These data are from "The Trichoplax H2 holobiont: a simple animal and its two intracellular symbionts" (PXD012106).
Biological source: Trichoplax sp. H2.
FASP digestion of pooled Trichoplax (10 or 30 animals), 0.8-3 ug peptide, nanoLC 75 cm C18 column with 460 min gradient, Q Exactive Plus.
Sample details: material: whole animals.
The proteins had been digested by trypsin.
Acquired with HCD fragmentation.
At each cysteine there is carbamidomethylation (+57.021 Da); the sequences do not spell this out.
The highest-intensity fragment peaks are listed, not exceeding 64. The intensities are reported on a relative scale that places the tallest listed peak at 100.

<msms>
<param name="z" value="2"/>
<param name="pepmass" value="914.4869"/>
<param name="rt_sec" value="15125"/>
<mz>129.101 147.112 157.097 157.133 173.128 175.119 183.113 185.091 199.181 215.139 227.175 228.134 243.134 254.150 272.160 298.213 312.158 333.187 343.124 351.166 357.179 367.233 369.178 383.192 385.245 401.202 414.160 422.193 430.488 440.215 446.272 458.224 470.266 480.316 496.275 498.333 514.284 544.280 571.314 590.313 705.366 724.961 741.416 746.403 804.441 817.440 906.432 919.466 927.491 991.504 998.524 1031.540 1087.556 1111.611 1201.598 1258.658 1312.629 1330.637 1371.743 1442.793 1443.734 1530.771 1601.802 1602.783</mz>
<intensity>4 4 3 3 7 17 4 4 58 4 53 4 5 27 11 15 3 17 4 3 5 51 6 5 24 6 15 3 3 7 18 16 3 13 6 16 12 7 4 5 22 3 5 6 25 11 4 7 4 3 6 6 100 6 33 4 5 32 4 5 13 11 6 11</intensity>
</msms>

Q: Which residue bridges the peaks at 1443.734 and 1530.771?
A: Measured gap 87.037 versus residue mass 87.032: a match to serine (S).

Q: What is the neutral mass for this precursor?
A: 1826.959 Da, obtained as 2 × (m/z − 1.00728).

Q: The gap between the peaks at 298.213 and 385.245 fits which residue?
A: The residue matching the gap of 87.032 is serine (S), residue mass 87.032.

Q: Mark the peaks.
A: 1087.556 y(10) | 199.181 a(2) | 227.175 b(2) | 367.233 b(4)-H2O | 1201.598 y(11) | 1330.637 y(12) | 254.150 int(IAS-H2O) | 804.441 y(7) | 385.245 b(4) | 705.366 y(6) | 446.272 y(4) | 333.187 y(3) | 175.119 y(1) | 498.333 b(5) | 298.213 b(3) | 1443.734 y(13) | 480.316 b(5)-H2O | 272.160 int(IAS) | 1530.771 y(14) | 919.466 y(8) | 544.280 y(10)++ | 401.202 int(ASIE) | 1601.802 y(15) | 243.134 int(IE) | 357.179 int(IEN) | 741.416 b(7) | 383.192 int(PADV) | 1312.629 y(12)-H2O | 215.139 int(IE-CO)

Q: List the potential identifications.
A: IIASIENPADVCVLSAR (99%)

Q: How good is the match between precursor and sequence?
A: The computed m/z is 914.4853; the error is therefore +1.8 ppm.